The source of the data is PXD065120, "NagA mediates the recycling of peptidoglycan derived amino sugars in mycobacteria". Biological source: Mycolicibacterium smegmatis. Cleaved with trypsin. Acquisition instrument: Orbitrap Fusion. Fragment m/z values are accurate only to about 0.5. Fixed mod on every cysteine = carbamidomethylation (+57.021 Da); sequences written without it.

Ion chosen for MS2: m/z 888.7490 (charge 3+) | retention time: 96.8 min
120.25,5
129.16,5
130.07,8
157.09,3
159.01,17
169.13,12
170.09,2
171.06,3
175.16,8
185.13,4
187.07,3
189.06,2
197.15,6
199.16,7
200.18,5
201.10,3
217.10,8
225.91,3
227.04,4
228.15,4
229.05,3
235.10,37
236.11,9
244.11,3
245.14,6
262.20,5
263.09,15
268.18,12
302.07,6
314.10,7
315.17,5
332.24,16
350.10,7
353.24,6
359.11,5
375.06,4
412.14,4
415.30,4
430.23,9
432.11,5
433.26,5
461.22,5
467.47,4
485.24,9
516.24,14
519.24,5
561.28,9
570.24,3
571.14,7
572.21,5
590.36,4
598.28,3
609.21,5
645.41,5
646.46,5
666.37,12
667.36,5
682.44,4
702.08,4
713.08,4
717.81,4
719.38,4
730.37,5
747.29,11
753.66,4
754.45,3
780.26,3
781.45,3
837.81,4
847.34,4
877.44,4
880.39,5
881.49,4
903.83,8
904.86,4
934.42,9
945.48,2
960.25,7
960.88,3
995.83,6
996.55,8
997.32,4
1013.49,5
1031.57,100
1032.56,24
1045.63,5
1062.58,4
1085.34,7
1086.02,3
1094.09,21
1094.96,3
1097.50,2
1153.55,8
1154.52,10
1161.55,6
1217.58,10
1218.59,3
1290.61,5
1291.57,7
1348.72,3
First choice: DFSEPVALNWSQHGTDVDFGSLSR
Chance of being right: 99%
Modifications: none | Monoisotopic mass: 2663.2252 Da | Mass error: -0.0 ppm | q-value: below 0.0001 | Protein: Probable malate:quinone oxidoreductase (mqo, A0QVL2) | Location: 170-193 | Measured neutral mass: 2663.225 Da
Interpreted peaks: imm(W) at 159.01, y1+ at 175.16, a2+ at 235.10, y2-H2O+ at 244.11, y2+ at 262.20, b2+ at 263.09, b3-H2O+ at 332.24, b3+ at 350.10, b8++ at 430.23, b4-H2O+ at 461.22, y5+ at 519.24, y6+ at 666.37, y6+ M+1 at 667.36, b13-H2O++ at 747.29, y7+ at 781.45, y8+ at 880.39, y8+ M+1 at 881.49, y11+ at 1153.55, y12+ at 1290.61